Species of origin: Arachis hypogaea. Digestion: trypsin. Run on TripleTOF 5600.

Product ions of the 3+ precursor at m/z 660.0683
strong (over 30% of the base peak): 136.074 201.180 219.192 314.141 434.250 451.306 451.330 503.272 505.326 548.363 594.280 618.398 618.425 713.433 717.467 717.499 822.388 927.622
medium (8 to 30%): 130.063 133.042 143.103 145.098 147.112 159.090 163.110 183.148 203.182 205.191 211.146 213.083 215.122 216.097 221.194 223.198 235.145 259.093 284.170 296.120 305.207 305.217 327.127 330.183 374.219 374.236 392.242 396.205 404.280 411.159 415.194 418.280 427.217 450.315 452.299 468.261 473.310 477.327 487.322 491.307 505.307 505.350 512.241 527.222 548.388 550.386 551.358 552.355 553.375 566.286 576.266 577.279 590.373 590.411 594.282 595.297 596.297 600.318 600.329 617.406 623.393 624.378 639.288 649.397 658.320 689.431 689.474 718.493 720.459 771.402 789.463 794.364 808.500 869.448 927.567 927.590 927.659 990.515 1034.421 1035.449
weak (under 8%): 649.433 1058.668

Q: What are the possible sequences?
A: [iTRAQ8plex]-SLIVPLMLSATPK[iTRAQ8plex] (prob. 99%)

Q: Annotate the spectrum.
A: y2 = 548.363; y4 = 720.459; b1 = 392.242; b2 = 505.326; b3 = 618.425; b4 = 717.467; b6 = 927.622; b7 = 1058.668; y5-H2O = 789.463; b2-H2O = 487.322; a2 = 477.327; a3 = 590.411